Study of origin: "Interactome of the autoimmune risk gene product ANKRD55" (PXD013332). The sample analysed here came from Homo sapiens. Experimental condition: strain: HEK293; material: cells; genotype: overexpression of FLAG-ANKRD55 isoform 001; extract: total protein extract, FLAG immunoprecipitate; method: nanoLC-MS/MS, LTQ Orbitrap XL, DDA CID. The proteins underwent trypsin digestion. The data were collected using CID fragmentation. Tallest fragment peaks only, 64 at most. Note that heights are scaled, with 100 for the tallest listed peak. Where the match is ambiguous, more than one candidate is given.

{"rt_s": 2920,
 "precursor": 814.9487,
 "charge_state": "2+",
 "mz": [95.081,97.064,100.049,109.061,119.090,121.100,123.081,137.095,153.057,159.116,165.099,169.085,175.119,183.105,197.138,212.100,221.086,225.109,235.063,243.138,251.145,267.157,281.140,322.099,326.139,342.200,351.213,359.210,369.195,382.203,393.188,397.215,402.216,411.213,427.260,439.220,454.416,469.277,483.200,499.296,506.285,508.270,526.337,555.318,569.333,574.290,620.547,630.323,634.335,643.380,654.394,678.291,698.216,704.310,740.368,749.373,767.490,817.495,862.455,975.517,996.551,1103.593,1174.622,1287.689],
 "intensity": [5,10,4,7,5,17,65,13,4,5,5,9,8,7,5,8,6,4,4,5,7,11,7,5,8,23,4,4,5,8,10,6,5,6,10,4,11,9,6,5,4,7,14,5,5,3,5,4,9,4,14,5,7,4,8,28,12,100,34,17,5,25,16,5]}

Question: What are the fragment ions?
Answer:
862.455	y6
1103.593	y8
342.200	b3
975.517	y7
1174.622	y9
654.394	b6
393.188	y2
634.335	y4
175.119	y1
1287.689	y10

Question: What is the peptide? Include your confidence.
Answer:
* VLELAQLLDQIW[+31.9898]R (confidence 0.90)

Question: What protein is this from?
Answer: Cleavage and polyadenylation specificity factor subunit 2 (CPSF2, Q9P2I0), residues 243 to 255.